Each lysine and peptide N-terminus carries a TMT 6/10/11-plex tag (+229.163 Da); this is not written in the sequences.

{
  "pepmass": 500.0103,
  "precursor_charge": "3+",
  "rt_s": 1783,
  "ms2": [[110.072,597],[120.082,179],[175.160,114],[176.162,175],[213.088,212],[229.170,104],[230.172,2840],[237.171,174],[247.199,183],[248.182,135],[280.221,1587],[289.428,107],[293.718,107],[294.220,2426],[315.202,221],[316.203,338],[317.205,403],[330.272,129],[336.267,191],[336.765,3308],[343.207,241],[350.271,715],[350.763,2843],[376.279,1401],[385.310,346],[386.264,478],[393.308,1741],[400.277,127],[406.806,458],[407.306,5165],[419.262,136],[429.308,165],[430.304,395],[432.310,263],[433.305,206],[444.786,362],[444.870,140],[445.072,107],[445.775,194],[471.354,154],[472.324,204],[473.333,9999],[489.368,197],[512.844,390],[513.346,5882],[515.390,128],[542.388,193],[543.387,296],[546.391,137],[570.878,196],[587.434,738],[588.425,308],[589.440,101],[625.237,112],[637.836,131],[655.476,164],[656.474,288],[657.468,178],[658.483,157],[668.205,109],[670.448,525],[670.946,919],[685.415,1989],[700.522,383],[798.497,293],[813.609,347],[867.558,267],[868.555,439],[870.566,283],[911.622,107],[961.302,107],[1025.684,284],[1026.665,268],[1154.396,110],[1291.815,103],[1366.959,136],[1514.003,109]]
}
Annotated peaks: 376.279 = y1 +K, 473.333 = y2 +P, 237.171 = y2^2+, 685.415 = y4 +PD, 798.497 = y5 +L, 587.434 = b1 +K, 294.220 = b1^2+, 700.522 = b2 +I, 350.763 = b2^2+, 813.609 = b3 +L, 407.306 = b3^2+, 1025.684 = b5 +PD, 513.346 = b5^2+, 213.088 = PD internal, 230.172 = intact tag
Proposed sequence: KILPDPK, 0.90
Modified residues: only the fixed ones
Molecular formula: C62[13C]12H127N12[15N]3O16
Intensity explained: 63%
Backbone bonds with an ion: 5 of 6
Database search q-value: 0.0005

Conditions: TMT-labelled peptides; LC-MS/MS with Top10 HCD, isolation window 2, stepped collision energy 45, 60 min gradient. The peptides result from digestion with trypsin. Fragmented using HCD.